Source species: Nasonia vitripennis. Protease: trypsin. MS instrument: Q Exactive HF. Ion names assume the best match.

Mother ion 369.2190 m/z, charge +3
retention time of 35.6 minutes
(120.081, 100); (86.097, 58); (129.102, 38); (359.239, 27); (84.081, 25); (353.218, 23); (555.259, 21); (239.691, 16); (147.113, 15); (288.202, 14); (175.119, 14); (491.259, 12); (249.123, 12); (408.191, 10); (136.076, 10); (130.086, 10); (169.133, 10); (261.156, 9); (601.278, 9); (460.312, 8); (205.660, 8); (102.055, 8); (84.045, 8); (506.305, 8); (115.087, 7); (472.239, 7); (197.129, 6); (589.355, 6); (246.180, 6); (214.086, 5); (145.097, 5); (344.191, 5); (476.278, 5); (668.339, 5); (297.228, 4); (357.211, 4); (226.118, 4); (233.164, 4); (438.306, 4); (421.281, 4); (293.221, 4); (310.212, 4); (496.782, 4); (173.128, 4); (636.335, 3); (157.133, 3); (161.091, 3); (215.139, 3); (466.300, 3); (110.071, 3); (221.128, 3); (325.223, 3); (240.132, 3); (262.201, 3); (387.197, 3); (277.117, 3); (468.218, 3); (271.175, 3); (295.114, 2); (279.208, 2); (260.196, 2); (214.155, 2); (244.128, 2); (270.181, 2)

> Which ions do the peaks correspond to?
147.113: y(1)+; 261.156: y(2)+; 408.191: y(3)+; 555.259: y(4)+; 668.339: y(5)+; 496.782: y(8)++; 438.306: b(4)+; 129.102: y(1)-H2O+; 130.086: y(1)-NH3+; 244.128: y(2)-NH3+; 344.191: y(3)-CH4SO+; 491.259: y(4)-CH4SO+; 421.281: b(4)-NH3+; 310.212: int PVL; 325.223: int KPV; 84.081: imm K-NH3; 86.097: imm L/I; 120.081: imm F

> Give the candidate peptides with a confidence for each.
IKPVLFM[Oxidation]NK
Confidence: firm

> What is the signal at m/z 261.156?
m/z 261.156 is y(2)+: the last 2 residues (NK), charge 1+.

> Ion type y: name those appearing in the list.
y1, y2, y3, y4, y5 and y8.

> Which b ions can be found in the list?
b4.